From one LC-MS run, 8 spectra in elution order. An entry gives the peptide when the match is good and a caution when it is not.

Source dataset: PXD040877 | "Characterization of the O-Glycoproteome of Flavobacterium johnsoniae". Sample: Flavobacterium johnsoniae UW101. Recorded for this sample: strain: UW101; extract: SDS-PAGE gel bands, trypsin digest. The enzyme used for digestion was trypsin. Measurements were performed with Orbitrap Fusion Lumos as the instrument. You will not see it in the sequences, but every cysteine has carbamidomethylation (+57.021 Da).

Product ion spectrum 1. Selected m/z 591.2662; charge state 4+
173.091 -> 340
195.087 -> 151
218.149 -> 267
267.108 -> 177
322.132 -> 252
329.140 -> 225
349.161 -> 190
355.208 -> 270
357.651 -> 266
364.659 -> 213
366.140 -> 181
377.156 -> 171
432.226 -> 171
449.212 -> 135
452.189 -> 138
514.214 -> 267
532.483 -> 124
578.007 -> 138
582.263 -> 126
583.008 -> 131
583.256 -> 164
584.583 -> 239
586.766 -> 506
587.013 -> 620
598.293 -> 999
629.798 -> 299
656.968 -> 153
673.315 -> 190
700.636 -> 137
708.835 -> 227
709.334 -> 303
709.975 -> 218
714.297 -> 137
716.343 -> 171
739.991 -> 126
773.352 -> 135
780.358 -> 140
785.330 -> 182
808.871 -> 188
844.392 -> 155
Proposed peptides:
* EAGHHE(+14.02)AAEASHEEHKGGEHAK	doubtful
* EAGHHEAAE(+14.02)ASHEEHKGGEHAK	doubtful
Identified fragments for the first candidate:
173.091 -> 340 "a2"
195.087 -> 151 "int GH"
218.149 -> 267 "y2"
267.108 -> 177 "int HE"
322.132 -> 252 "none"
329.140 -> 225 "b6-18(2+)"
349.161 -> 190 "none"
355.208 -> 270 "y3"
357.651 -> 266 "none"
364.659 -> 213 "b7-18(2+)"
366.140 -> 181 "none"
377.156 -> 171 "b4-18"
432.226 -> 171 "y8(2+)"
449.212 -> 135 "y12(3+)"
452.189 -> 138 "none"
514.214 -> 267 "b5-18"
532.483 -> 124 "none"
578.007 -> 138 "none"
582.263 -> 126 "none"
583.008 -> 131 "none"
583.256 -> 164 "none"
584.583 -> 239 "none"
586.766 -> 506 "parent-18(4+)"
587.013 -> 620 "parent-17(4+)"
598.293 -> 999 "y6"
629.798 -> 299 "y11(2+)"
656.968 -> 153 "none"
673.315 -> 190 "y12(2+)"
700.636 -> 137 "none"
708.835 -> 227 "y13(2+)"
709.334 -> 303 "y13(2+)+i"
709.975 -> 218 "none"
714.297 -> 137 "none"
716.343 -> 171 "none"
739.991 -> 126 "none"
773.352 -> 135 "y14(2+)"
780.358 -> 140 "none"
785.330 -> 182 "none"
808.871 -> 188 "y15(2+)"
844.392 -> 155 "y16(2+)"

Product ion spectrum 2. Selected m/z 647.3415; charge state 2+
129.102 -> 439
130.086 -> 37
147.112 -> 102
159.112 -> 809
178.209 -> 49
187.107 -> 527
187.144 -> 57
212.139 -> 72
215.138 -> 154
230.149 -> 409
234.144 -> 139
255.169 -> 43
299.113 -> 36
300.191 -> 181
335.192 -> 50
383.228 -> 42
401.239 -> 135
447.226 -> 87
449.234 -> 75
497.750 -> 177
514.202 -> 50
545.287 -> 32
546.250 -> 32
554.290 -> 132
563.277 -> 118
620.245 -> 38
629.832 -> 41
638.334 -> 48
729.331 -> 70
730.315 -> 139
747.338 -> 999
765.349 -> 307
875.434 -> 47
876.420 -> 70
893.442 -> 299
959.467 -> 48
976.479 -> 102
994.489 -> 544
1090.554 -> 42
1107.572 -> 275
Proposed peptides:
* SVITKW(+15.99)NNTSK	fairly confident
PTMs: oxidation on W6 | Monoisotopic mass: 1292.6725 Da | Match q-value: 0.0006 | Species: Flavobacterium johnsoniae
Identified fragments:
129.102 -> 439 "y1-18"
130.086 -> 37 "y1-17"
147.112 -> 102 "y1"
159.112 -> 809 "a2"
178.209 -> 49 "none"
187.107 -> 527 "b2"
187.144 -> 57 "int IT-28"
212.139 -> 72 "int TK-18"
215.138 -> 154 "int IT"
230.149 -> 409 "int TK"
234.144 -> 139 "y2"
255.169 -> 43 "none"
299.113 -> 36 "none"
300.191 -> 181 "b3"
335.192 -> 50 "y3"
383.228 -> 42 "b4-18"
401.239 -> 135 "b4"
447.226 -> 87 "y7(2+)"
449.234 -> 75 "y4"
497.750 -> 177 "y8(2+)"
514.202 -> 50 "none"
545.287 -> 32 "y9-18(2+)"
546.250 -> 32 "y5-17"
554.290 -> 132 "y9(2+)"
563.277 -> 118 "y5"
620.245 -> 38 "none"
629.832 -> 41 "none"
638.334 -> 48 "parent-18(2+)"
729.331 -> 70 "none"
730.315 -> 139 "none"
747.338 -> 999 "y6-18"
765.349 -> 307 "y6"
875.434 -> 47 "y7-18"
876.420 -> 70 "y7-17"
893.442 -> 299 "y7"
959.467 -> 48 "none"
976.479 -> 102 "y8-18"
994.489 -> 544 "y8"
1090.554 -> 42 "y9-17"
1107.572 -> 275 "y9"

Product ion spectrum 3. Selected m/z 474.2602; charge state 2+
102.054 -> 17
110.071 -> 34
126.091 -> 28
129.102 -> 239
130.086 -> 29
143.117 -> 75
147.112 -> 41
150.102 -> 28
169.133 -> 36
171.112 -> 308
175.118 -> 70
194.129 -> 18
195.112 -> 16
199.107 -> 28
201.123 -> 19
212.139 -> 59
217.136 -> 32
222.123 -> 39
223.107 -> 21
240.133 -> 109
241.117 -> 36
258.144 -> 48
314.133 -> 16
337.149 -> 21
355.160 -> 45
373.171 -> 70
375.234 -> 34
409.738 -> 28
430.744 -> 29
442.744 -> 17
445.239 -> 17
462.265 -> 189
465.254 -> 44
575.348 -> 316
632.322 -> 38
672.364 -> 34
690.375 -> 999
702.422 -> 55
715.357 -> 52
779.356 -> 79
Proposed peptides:
* (+42.01)-SKDLSTVR	fairly confident
PTMs: acetylation on the N-terminus | Monoisotopic mass: 946.5084 Da | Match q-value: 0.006 | Species: Flavobacterium johnsoniae
Identified fragments:
102.054 -> 17 "a1"
110.071 -> 34 "none"
126.091 -> 28 "none"
129.102 -> 239 "none"
130.086 -> 29 "none"
143.117 -> 75 "none"
147.112 -> 41 "none"
150.102 -> 28 "none"
169.133 -> 36 "none"
171.112 -> 308 "none"
175.118 -> 70 "y1"
194.129 -> 18 "none"
195.112 -> 16 "none"
199.107 -> 28 "none"
201.123 -> 19 "int LS"
212.139 -> 59 "none"
217.136 -> 32 "none"
222.123 -> 39 "none"
223.107 -> 21 "none"
240.133 -> 109 "b2-18"
241.117 -> 36 "b2-17"
258.144 -> 48 "b2"
314.133 -> 16 "none"
337.149 -> 21 "none"
355.160 -> 45 "b3-18"
373.171 -> 70 "b3"
375.234 -> 34 "y3"
409.738 -> 28 "y7(2+)"
430.744 -> 29 "none"
442.744 -> 17 "none"
445.239 -> 17 "y4-17"
462.265 -> 189 "y4"
465.254 -> 44 "parent-18(2+)"
575.348 -> 316 "y5"
632.322 -> 38 "none"
672.364 -> 34 "y6-18"
690.375 -> 999 "y6"
702.422 -> 55 "none"
715.357 -> 52 "none"
779.356 -> 79 "none"

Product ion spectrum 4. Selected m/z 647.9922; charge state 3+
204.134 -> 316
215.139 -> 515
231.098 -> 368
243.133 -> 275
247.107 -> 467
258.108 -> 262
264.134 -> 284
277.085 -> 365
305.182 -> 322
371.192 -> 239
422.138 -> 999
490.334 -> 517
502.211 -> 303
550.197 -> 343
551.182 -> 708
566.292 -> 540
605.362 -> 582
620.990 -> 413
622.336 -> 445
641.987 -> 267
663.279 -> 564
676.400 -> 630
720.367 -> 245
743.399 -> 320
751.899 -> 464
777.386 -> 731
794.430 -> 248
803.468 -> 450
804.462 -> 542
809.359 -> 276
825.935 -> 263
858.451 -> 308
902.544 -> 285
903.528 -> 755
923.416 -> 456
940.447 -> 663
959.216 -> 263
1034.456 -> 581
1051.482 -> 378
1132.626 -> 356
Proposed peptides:
* QYM(+15.99)EIQTEVQAN(+0.98)SKKK	leaning
* QYM(+15.99)EIQTEVQANSKKK isolated at M+1	doubtful
Identified fragments for the first candidate:
204.134 -> 316 "none"
215.139 -> 515 "int EI-28"
231.098 -> 368 "int TE"
243.133 -> 275 "int EI"
247.107 -> 467 "none"
258.108 -> 262 "none"
264.134 -> 284 "a2"
277.085 -> 365 "int M(+15.99)E"
305.182 -> 322 "none"
371.192 -> 239 "int EIQ"
422.138 -> 999 "b3-17"
490.334 -> 517 "y4"
502.211 -> 303 "none"
550.197 -> 343 "b4-18"
551.182 -> 708 "b4-17"
566.292 -> 540 "none"
605.362 -> 582 "y5"
620.990 -> 413 "none"
622.336 -> 445 "y11-18(2+)"
641.987 -> 267 "parent-18(3+)"
663.279 -> 564 "b5-18"
676.400 -> 630 "y6"
720.367 -> 245 "none"
743.399 -> 320 "y13-18(2+)"
751.899 -> 464 "none"
777.386 -> 731 "none"
794.430 -> 248 "none"
803.468 -> 450 "none"
804.462 -> 542 "y7"
809.359 -> 276 "b6"
825.935 -> 263 "y14(2+)"
858.451 -> 308 "none"
902.544 -> 285 "none"
903.528 -> 755 "y8"
923.416 -> 456 "none"
940.447 -> 663 "none"
959.216 -> 263 "none"
1034.456 -> 581 "none"
1051.482 -> 378 "none"
1132.626 -> 356 "none"

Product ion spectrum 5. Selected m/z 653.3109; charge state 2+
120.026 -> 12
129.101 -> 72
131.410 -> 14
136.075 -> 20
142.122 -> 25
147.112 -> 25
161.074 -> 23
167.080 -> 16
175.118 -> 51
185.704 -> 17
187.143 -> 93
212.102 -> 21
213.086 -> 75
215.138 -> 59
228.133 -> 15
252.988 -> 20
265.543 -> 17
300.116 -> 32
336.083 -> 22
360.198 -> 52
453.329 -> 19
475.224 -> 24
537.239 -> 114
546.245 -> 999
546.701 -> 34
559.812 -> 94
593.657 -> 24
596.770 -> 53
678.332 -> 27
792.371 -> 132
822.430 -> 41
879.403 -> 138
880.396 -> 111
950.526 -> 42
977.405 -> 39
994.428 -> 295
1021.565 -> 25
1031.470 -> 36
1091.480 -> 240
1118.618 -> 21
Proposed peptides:
* ITPN(+0.98)SGGGFNANR	confident
PTMs: deamidation on N4 | Monoisotopic mass: 1304.6109 Da | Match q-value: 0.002 | Species: Flavobacterium johnsoniae
Identified fragments:
120.026 -> 12 "none"
129.101 -> 72 "none"
131.410 -> 14 "none"
136.075 -> 20 "none"
142.122 -> 25 "none"
147.112 -> 25 "none"
161.074 -> 23 "none"
167.080 -> 16 "none"
175.118 -> 51 "y1"
185.704 -> 17 "none"
187.143 -> 93 "a2"
212.102 -> 21 "none"
213.086 -> 75 "int PN(+0.98)"
215.138 -> 59 "b2"
228.133 -> 15 "none"
252.988 -> 20 "none"
265.543 -> 17 "none"
300.116 -> 32 "int PN(+0.98)S"
336.083 -> 22 "none"
360.198 -> 52 "y3"
453.329 -> 19 "none"
475.224 -> 24 "none"
537.239 -> 114 "y11-18(2+)"
546.245 -> 999 "y11(2+)"
546.701 -> 34 "none"
559.812 -> 94 "none"
593.657 -> 24 "none"
596.770 -> 53 "y12(2+)"
678.332 -> 27 "y6"
792.371 -> 132 "y8"
822.430 -> 41 "none"
879.403 -> 138 "y9"
880.396 -> 111 "none"
950.526 -> 42 "none"
977.405 -> 39 "y10-17"
994.428 -> 295 "y10"
1021.565 -> 25 "none"
1031.470 -> 36 "none"
1091.480 -> 240 "y11"
1118.618 -> 21 "none"

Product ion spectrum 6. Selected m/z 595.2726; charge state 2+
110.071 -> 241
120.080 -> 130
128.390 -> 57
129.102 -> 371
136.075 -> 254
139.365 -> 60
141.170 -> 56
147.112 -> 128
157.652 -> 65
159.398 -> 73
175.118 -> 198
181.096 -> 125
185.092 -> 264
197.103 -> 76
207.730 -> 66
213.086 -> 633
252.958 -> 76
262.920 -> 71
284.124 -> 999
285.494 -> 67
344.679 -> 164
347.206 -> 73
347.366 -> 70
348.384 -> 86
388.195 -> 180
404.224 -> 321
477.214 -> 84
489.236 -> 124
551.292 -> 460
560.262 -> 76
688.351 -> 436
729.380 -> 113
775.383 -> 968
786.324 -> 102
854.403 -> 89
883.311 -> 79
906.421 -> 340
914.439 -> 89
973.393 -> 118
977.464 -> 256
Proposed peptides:
* (+26.02)-ADAMSHFGTAR	fairly confident
PTMs: an acetaldehyde adduct on the N-terminus | Monoisotopic mass: 1188.5346 Da | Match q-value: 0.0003 | Species: Flavobacterium johnsoniae
Identified fragments:
110.071 -> 241 "imm(H)"
120.080 -> 130 "imm(F)"
128.390 -> 57 "none"
129.102 -> 371 "none"
136.075 -> 254 "none"
139.365 -> 60 "none"
141.170 -> 56 "none"
147.112 -> 128 "none"
157.652 -> 65 "none"
159.398 -> 73 "none"
175.118 -> 198 "y1"
181.096 -> 125 "none"
185.092 -> 264 "a2"
197.103 -> 76 "none"
207.730 -> 66 "none"
213.086 -> 633 "b2"
252.958 -> 76 "none"
262.920 -> 71 "none"
284.124 -> 999 "b3"
285.494 -> 67 "none"
344.679 -> 164 "y6(2+)"
347.206 -> 73 "y3"
347.366 -> 70 "none"
348.384 -> 86 "none"
388.195 -> 180 "y7(2+)"
404.224 -> 321 "y4"
477.214 -> 84 "none"
489.236 -> 124 "y9(2+)"
551.292 -> 460 "y5"
560.262 -> 76 "none"
688.351 -> 436 "y6"
729.380 -> 113 "none"
775.383 -> 968 "y7"
786.324 -> 102 "b7"
854.403 -> 89 "none"
883.311 -> 79 "none"
906.421 -> 340 "y8"
914.439 -> 89 "none"
973.393 -> 118 "none"
977.464 -> 256 "y9"

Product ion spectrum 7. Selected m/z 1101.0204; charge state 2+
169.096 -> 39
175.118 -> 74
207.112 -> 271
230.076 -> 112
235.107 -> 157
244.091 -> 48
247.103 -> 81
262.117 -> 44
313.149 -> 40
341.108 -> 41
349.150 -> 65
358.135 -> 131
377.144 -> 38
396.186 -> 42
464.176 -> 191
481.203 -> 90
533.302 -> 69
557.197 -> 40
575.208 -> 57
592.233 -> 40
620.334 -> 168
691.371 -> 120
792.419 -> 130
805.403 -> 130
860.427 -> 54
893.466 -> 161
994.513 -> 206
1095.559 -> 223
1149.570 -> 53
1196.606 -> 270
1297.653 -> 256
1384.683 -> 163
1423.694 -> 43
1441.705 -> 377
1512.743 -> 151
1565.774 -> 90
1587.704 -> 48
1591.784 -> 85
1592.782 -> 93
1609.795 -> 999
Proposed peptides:
* SFNDQPAGSTTTTTTASGTTVR	confident
PTMs: none | Monoisotopic mass: 2200.0244 Da | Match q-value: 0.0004 | Species: Flavobacterium johnsoniae
Identified fragments:
169.096 -> 39 "int PA"
175.118 -> 74 "y1"
207.112 -> 271 "a2"
230.076 -> 112 "int ND"
235.107 -> 157 "b2"
244.091 -> 48 "int DQ"
247.103 -> 81 "none"
262.117 -> 44 "int FN"
313.149 -> 40 "int PAGS"
341.108 -> 41 "none"
349.150 -> 65 "b3"
358.135 -> 131 "int NDQ"
377.144 -> 38 "int FND"
396.186 -> 42 "none"
464.176 -> 191 "b4"
481.203 -> 90 "none"
533.302 -> 69 "y5"
557.197 -> 40 "none"
575.208 -> 57 "b5-17"
592.233 -> 40 "b5"
620.334 -> 168 "y6"
691.371 -> 120 "y7"
792.419 -> 130 "y8"
805.403 -> 130 "y17(2+)"
860.427 -> 54 "y18-18(2+)"
893.466 -> 161 "y9"
994.513 -> 206 "y10"
1095.559 -> 223 "y11"
1149.570 -> 53 "none"
1196.606 -> 270 "y12"
1297.653 -> 256 "y13"
1384.683 -> 163 "y14"
1423.694 -> 43 "y15-18"
1441.705 -> 377 "y15"
1512.743 -> 151 "y16"
1565.774 -> 90 "none"
1587.704 -> 48 "none"
1591.784 -> 85 "y17-18"
1592.782 -> 93 "y17-17"
1609.795 -> 999 "y17"

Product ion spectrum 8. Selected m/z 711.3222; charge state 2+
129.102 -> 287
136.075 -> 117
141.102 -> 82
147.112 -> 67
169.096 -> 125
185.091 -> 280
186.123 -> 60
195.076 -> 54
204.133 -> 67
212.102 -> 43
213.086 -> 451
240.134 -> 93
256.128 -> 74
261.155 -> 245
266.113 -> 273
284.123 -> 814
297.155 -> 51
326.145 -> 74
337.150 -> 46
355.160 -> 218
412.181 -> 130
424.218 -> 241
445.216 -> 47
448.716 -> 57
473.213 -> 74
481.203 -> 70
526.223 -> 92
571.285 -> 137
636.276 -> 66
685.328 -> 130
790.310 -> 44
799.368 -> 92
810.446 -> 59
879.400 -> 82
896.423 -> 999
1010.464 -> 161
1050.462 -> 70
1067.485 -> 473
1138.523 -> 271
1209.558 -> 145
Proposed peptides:
* DPAAGNPNNFYGGK	confident
PTMs: none | Monoisotopic mass: 1420.6371 Da | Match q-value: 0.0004 | Species: Flavobacterium johnsoniae
Identified fragments:
129.102 -> 287 "y1-18"
136.075 -> 117 "imm(Y)"
141.102 -> 82 "int PA-28"
147.112 -> 67 "y1"
169.096 -> 125 "int PA"
185.091 -> 280 "a2"
186.123 -> 60 "y2-18"
195.076 -> 54 "b2-18"
204.133 -> 67 "y2"
212.102 -> 43 "int NP"
213.086 -> 451 "b2"
240.134 -> 93 "int PAA"
256.128 -> 74 "a3"
261.155 -> 245 "y3"
266.113 -> 273 "b3-18"
284.123 -> 814 "b3"
297.155 -> 51 "int PAAG"
326.145 -> 74 "int NPN"
337.150 -> 46 "b4-18"
355.160 -> 218 "b4"
412.181 -> 130 "b5"
424.218 -> 241 "y4"
445.216 -> 47 "none"
448.716 -> 57 "y8(2+)"
473.213 -> 74 "int PNNF"
481.203 -> 70 "none"
526.223 -> 92 "b6"
571.285 -> 137 "y5"
636.276 -> 66 "int PNNFY"
685.328 -> 130 "y6"
790.310 -> 44 "none"
799.368 -> 92 "y7"
810.446 -> 59 "none"
879.400 -> 82 "y8-17"
896.423 -> 999 "y8"
1010.464 -> 161 "y9"
1050.462 -> 70 "y10-17"
1067.485 -> 473 "y10"
1138.523 -> 271 "y11"
1209.558 -> 145 "y12"